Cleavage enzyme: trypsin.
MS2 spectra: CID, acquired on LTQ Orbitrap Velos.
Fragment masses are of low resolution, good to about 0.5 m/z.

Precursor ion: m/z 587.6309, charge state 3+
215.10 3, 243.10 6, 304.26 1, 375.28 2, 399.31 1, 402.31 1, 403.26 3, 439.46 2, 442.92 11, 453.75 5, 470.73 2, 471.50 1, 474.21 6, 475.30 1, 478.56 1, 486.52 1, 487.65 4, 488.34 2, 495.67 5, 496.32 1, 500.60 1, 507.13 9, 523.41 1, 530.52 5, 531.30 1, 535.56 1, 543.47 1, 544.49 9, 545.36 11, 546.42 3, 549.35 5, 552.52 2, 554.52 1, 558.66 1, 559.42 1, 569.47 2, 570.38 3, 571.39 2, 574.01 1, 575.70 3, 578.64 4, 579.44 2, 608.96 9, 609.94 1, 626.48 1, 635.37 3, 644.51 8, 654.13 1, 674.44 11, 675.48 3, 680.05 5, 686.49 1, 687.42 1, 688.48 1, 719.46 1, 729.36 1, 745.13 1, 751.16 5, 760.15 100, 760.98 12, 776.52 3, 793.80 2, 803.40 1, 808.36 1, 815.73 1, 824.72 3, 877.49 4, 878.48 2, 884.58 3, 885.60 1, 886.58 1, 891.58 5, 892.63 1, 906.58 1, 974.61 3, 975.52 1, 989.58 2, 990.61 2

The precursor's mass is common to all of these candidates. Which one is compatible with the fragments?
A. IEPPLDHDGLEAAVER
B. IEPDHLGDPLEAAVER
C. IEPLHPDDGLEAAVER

B, i.e. IEPDHLGDPLEAAVER. Matched b and y ion counts: 16 for A, 22 for B and 18 for C.

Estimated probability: 0.99
Fragment annotation:
- y3, 403.26
- y4, 474.21
- y5, 545.36
- y6, 674.44
- y8, 884.58
- y8²⁺, 442.92
- y14²⁺, 760.15
- y14³⁺, 507.13
- y15²⁺, 824.72
- b2, 243.10
- b8, 877.49
- b8²⁺, 439.46
- b9, 974.61
- b10²⁺, 544.49
- b11²⁺, 608.96
- b12²⁺, 644.51
- b13²⁺, 680.05
- a2, 215.10
- y4 13C, 475.30
- y5 13C, 546.42
- y6 13C, 675.48
- b8 13C, 878.48
- y8 13C, 885.60
- b9 13C, 975.52